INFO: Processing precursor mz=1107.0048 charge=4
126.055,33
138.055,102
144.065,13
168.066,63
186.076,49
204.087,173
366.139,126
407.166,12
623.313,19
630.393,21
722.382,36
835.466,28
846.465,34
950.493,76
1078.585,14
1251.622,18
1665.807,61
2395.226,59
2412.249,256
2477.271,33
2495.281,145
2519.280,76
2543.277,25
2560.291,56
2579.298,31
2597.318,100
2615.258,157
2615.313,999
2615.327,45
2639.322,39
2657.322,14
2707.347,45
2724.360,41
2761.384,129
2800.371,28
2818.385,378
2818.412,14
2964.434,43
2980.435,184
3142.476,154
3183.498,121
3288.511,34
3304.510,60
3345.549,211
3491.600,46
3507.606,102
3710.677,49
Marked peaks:
y6	630.393
y8	846.465
b6	623.313
b7	722.382
b8	835.466
b9	950.493
b10	1078.585
ox HexNAc fragment	138.055
ox HexNAc fragment	144.065
ox HexNAc-2H2O	168.066
ox HexNAc-H2O	186.076
ox HexNAc	204.087
ox HexHexNAc	366.139
Y0	2412.249
Y1	2615.327
Y1+Fuc	2761.384
Y2	2818.412
Leading candidate: HGESVLVLDKC[Carbamidomethyl]TN[Glycan:HexNAc6Hex4Fuc1]LSEGVLSVR, highly likely
Calculated mass: 4423.9933 Da
Precursor mass error: -0.7 ppm
Cleavages seen: 7 of 21
Protein's organism: Homo sapiens
Observed mass: 4423.990 Da

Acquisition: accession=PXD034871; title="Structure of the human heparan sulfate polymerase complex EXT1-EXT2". Species sampled: Homo sapiens. Experimental condition: strain: FreeStyle 293-F; material: purified recombinant protein complex (EXT1-EXT2); genotype: co-expression of N-terminally truncated EXT1 and EXT2 (His-tagged, secreted); extract: in-gel trypsin digest. For digestion, trypsin was used. Data acquired on Q Exactive.